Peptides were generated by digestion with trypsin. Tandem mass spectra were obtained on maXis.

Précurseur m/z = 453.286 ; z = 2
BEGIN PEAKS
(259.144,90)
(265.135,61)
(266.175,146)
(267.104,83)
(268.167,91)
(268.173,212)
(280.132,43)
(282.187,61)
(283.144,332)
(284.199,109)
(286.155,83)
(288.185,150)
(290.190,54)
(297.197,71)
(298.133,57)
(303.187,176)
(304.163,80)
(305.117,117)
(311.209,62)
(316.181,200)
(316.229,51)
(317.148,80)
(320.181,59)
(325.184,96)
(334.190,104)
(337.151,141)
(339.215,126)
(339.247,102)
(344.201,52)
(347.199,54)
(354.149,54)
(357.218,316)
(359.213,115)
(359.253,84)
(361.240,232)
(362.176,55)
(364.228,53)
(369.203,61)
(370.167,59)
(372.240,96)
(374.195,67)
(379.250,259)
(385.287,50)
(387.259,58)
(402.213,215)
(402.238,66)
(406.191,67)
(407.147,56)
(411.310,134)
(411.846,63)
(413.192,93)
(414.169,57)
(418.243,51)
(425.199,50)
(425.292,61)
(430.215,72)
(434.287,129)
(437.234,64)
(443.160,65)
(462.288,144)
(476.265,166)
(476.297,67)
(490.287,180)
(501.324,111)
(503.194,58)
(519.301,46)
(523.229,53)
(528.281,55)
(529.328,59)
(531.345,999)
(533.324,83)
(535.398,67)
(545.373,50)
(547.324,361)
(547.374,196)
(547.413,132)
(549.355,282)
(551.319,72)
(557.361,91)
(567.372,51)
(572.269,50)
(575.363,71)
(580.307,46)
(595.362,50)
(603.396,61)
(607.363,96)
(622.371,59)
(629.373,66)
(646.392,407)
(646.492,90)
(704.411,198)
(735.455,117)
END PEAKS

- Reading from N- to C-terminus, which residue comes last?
  Alanine (A).

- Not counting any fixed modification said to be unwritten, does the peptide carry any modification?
  No, none.

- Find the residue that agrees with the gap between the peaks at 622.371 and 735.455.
  Taking the difference yields 113.084, in agreement with leucine or isoleucine (L/I), residue mass 113.084.

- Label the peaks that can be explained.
  b5-H2O 531.345, y4 357.218, b5 549.355, internal IKH 379.250, b5-H2O 2+ 266.175, internal KHPV 462.288, y7 735.455, b3 284.199, internal HPV 334.190, internal PVA 268.167, y6 622.371

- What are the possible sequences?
  GIIKHPVAA, 0.95

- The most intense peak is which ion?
  Ion b5-H2O is the peak at m/z 531.345: the first 5 residues (GIIKH), charge 1+ after loss of water.

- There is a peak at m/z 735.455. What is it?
  m/z 735.455 corresponds to y7, i.e. the last 7 residues (IKHPVAA), charge 1+.

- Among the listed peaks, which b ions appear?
  b3 and b5.

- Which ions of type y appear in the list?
  y4, y6 and y7.